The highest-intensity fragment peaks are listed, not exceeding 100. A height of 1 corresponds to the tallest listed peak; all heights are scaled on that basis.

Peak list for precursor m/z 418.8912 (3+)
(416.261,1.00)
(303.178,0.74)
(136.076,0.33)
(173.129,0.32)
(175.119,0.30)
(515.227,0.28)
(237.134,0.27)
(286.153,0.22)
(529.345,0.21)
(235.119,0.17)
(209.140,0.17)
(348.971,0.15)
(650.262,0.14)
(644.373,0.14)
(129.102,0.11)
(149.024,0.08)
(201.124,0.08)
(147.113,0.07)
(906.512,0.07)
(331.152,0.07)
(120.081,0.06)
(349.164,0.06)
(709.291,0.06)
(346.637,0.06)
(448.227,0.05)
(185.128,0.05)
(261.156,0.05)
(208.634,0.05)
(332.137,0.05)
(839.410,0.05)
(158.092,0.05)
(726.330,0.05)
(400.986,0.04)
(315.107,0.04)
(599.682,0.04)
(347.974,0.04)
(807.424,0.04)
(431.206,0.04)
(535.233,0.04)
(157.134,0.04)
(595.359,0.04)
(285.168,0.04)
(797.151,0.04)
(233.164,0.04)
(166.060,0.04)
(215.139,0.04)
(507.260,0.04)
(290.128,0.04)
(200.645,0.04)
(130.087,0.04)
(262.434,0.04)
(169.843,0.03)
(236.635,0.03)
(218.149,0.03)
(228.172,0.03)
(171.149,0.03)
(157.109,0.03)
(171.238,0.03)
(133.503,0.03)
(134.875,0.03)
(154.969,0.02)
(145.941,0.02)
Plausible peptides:
#1 NPHVYDLLQR | near certain
PTMs: none | Chemical formula: C56H87N17O16 | Intensity explained: 68% | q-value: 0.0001 | Precursor neutral mass: 1253.652 Da | Order not fixed by the main ion series: N1-H3
Fragment matches: 175.119 [y1] | 303.178 [y2] | 416.261 [y3] | 208.634 [y3²⁺] | 529.345 [y4] | 644.373 [y5] | 807.424 [y6] | 906.512 [y7] | 349.164 [b3] | 448.227 [b4] | 726.330 [b6] | 839.410 [b7] | 157.109 [y1-H2O] | 158.092 [y1-NH3] | 285.168 [y2-H2O] | 286.153 [y2-NH3] | 331.152 [b3-H2O] | 332.137 [b3-NH3] | 431.206 [b4-NH3] | 709.291 [b6-NH3] | 209.140 [internal HV-CO] | 235.119 [internal PH] | 237.134 [internal HV] | 515.227 [internal HVYD] | 136.076 [imm Y]

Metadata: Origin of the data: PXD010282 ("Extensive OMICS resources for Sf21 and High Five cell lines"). Organisms in this study: Spodoptera frugiperda and Trichoplusia ni. Sample conditions: strain: High Five; material: cells; extract: tryptic peptides, high pH reversed-phase prefractionated; method: MaxQuant Andromeda peak list, HCD FTMS. Digestion enzyme: trypsin. Fragments with a clear isotope pattern were recalculated as singly charged ions.